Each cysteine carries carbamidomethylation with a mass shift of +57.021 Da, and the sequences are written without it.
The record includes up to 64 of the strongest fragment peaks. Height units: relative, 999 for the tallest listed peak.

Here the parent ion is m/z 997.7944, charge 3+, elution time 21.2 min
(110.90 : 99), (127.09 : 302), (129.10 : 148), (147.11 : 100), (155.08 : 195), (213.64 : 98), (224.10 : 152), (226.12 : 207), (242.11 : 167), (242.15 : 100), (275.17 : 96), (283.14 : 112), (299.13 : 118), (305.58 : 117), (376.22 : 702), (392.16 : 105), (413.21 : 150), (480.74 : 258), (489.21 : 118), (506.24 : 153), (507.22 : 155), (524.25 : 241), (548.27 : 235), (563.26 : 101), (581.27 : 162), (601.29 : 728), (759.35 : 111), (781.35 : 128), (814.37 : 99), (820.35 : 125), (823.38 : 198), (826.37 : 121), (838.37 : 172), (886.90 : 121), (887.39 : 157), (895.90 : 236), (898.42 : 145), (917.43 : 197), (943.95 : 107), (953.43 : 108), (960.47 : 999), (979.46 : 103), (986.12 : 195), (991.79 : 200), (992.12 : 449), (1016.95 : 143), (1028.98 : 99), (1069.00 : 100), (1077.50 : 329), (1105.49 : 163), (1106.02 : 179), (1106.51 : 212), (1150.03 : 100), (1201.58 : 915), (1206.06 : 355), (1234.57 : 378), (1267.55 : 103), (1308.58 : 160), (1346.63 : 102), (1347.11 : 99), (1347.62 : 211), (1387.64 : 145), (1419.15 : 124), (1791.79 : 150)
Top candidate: GPSGPQGP[+15.9949]SGPP[+15.9949]GP[+15.9949]KGNSGEP[+15.9949]GAP[+15.9949]GNKGDTGAK (70%) / other (30%)
Ions assigned:
147.11 → y1
275.17 → y3
376.22 → y4
548.27 → y6
960.47 → y10
480.74 → y10²⁺
1201.58 → y13
601.29 → y13²⁺
1387.64 → y15
823.38 → y18²⁺
943.95 → y20²⁺
1028.98 → y22²⁺
1077.50 → y23²⁺
1106.02 → y24²⁺
1206.06 → y26²⁺
1234.57 → y27²⁺
1347.11 → y29²⁺
917.43 → y30³⁺
1419.15 → y31²⁺
155.08 → b2
242.11 → b3
299.13 → b4
524.25 → b6
581.27 → b7
781.35 → b9
838.37 → b10
1105.49 → b13
1346.63 → b15
759.35 → b17²⁺
895.90 → b20²⁺
1308.58 → b29²⁺
129.10 → y1-H2O
814.37 → y18-H2O²⁺
1069.00 → y23-NH3²⁺
224.10 → b3-H2O
506.24 → b6-H2O
507.22 → b6-NH3
563.26 → b7-H2O
820.35 → b10-H2O
886.90 → b20-H2O²⁺
887.39 → b20-NH3²⁺
127.09 → a2
991.79 → parent-H2O³⁺
992.12 → parent-NH3³⁺
226.12 → int. PQ
242.15 → int. P[+15.9949]K
283.14 → int. GPQ
413.21 → int. P[+15.9949]KGN
1347.62 → y29²⁺+i

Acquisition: The sample was sourced from Mus musculus. Digestion was done with trypsin. Frag. method: HCD.